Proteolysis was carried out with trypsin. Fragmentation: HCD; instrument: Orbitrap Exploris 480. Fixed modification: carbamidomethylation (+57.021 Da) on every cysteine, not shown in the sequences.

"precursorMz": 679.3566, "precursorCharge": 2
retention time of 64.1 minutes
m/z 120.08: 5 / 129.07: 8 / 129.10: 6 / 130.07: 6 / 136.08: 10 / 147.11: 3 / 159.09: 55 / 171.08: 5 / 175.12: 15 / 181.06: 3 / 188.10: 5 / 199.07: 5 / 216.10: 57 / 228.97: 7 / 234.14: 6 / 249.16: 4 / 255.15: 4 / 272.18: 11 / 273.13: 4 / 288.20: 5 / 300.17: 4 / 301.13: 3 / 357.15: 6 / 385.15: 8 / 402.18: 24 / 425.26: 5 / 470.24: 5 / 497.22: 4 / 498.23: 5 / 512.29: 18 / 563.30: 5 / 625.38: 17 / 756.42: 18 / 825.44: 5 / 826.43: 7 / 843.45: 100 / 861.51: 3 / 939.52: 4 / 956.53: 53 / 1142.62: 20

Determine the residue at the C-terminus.
R, arginine.

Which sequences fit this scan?
TNWLSMLSHLR - 0.99

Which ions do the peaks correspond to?
159.09: imm W
175.12: y1
188.10: a2
199.07: b2-NH3
216.10: b2
272.18: int(WL-CO)
273.13: int(NW-CO)
288.20: y2
300.17: int(WL)
301.13: int(NW)
385.15: b3-NH3
402.18: b3
425.26: y3
498.23: b4-NH3
512.29: y4
563.30: y9-NH3++
625.38: y5
756.42: y6
825.44: y7-H2O
843.45: y7
956.53: y8
1142.62: y9

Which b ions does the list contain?
b2 and b3.

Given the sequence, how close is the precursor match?
Theoretical m/z = 679.3559, thus error = +1.0 ppm.

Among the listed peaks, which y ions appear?
y1, y2, y3, y4, y5, y6, y7, y8 and y9.

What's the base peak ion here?
The peak at m/z 843.45 belongs to y7, i.e. the last 7 residues (SMLSHLR), charge 1+.